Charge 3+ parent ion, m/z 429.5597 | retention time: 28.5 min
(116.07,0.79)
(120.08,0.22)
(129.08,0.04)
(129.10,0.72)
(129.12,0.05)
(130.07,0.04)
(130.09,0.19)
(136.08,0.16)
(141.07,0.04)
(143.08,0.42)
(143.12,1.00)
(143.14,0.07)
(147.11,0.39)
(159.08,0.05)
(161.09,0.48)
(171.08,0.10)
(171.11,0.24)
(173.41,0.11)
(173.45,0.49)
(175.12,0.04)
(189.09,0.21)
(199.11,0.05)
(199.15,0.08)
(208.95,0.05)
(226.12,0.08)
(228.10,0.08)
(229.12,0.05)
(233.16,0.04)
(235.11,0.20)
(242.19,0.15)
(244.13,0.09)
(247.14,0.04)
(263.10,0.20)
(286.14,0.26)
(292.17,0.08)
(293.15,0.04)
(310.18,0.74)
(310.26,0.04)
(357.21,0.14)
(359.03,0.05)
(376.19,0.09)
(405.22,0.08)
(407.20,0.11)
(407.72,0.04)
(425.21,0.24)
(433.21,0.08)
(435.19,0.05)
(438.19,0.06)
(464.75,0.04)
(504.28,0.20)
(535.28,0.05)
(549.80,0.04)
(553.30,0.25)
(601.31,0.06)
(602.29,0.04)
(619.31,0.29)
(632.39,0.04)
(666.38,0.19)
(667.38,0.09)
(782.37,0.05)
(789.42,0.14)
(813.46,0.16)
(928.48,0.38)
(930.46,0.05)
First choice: STGIDFLKDYK (prob. 0.99)
Mods: none
Theoretical neutral mass: 1285.6554 Da
Bonds covered: 8 of 10
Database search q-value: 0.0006
From protein: Autotransporter beta-domain protein (HMPREF0397_1762, D5REX7)
Residues: 1203-1213
Residues the ladder does not order: S1-T2, G3-I4
Interpreted peaks: 120.08: imm F, 129.10: y1-H2O, 130.09: y1-NH3, 136.08: imm Y, 147.11: y1, 161.09: a2, 171.08: b2-H2O, 189.09: b2, 228.10: b3-H2O, 286.14: int(GID), 292.17: y2-H2O, 293.15: y2-NH3, 310.18: y2, 357.21: int(LKD), 376.19: int(IDF), 407.20: y3-H2O, 425.21: y3, 433.21: int(GIDF), 464.75: y7^2+, 504.28: int(DFLK), 535.28: y4-H2O, 549.80: y9^2+, 553.30: y4, 666.38: y5, 813.46: y6, 928.48: y7

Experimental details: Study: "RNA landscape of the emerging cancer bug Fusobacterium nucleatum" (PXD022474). Material from Fusobacterium nucleatum subsp. nucleatum ATCC 23726 was analysed. The sample: strain: ATCC 23726. For digestion, trypsin was used. Which instrument and fragmentation? Orbitrap Fusion and HCD.